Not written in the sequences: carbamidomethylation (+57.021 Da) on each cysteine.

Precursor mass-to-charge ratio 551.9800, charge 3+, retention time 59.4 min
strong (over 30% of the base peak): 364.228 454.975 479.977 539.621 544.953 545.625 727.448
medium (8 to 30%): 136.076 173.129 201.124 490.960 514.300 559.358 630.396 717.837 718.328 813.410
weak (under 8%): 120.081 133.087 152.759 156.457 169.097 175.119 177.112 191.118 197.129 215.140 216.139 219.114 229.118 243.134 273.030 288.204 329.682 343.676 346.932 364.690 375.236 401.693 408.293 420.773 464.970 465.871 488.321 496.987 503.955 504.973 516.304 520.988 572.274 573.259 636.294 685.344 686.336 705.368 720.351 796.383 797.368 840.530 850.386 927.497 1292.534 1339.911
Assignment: SLEQN[+0.9840]IQLPAALLSR
P(correct): 55%
Could also be: SLEQ[+0.9840]NIQLPAALLSR, 35%
Source protein: DNA replication licensing factor MCM7 (MCM7, P33993); Neutral mass: 1652.918 Da
Matched peaks, assuming the first:
mz,ion
173.129,a2
175.119,y1
201.124,b2
364.228,y7^2
375.236,y3
420.773,y8^2
488.321,y4
559.358,y5
573.259,b5
630.396,y6
686.336,b6
727.448,y7
796.383,b7-H2O
797.368,b7-NH3
840.530,y8

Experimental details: The sample analysed here came from Homo sapiens. Proteolysis was carried out with trypsin. Peptides were fragmented with HCD.